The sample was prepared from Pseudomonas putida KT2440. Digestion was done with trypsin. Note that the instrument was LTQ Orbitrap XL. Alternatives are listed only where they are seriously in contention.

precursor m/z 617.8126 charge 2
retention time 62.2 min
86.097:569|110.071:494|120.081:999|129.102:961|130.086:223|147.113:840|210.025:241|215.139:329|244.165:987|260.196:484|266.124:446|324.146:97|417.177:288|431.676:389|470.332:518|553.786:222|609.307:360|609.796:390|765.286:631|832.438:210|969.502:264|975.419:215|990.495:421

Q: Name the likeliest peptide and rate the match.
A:
1. AGHHC[Carbamidomethyl]AMPLLK 0.99

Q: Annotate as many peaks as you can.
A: [(147.113, "y1"), (260.196, "y2"), (470.332, "y4"), (832.438, "y7"), (969.502, "y8"), (553.786, "y9²⁺"), (266.124, "b3"), (765.286, "b7"), (431.676, "b8²⁺"), (975.419, "b9"), (129.102, "y1-H2O"), (130.086, "y1-NH3"), (609.307, "precursor-NH3²⁺"), (86.097, "L/I immonium"), (110.071, "H immonium")]

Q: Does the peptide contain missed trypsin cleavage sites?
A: Zero missed sites.

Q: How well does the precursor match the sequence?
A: The theoretical m/z is 617.8128, which gives an error of -0.3 ppm.

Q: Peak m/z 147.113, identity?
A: It is y1 at m/z 147.113: the last residue (K), charge 1+.